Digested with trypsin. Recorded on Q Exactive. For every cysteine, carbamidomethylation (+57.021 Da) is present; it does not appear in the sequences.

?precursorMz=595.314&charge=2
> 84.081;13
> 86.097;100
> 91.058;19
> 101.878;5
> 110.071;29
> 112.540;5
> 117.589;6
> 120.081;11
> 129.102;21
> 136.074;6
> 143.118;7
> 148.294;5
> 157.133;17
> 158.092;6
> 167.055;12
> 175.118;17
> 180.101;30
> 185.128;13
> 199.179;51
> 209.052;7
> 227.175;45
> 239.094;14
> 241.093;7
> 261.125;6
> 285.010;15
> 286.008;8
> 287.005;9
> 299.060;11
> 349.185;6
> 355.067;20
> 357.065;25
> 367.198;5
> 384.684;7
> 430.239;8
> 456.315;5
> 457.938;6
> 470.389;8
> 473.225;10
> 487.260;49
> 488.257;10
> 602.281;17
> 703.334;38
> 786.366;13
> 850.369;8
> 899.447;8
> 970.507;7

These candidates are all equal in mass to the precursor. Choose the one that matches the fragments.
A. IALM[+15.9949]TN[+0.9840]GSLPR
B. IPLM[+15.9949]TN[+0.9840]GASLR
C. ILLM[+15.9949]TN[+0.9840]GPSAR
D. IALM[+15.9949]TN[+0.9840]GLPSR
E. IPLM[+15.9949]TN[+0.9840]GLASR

(C)

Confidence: 99%
Identified fragments: 86.097 imm(L/I), 158.092 y1-NH3, 175.118 y1, 199.179 a2, 227.175 b2, 261.125 internal LM[+15.9949], 430.239 y4, 473.225 y9-H2O 2+, 487.260 y5, 602.281 y6, 703.334 y7, 786.366 y8-CH4SO, 850.369 y8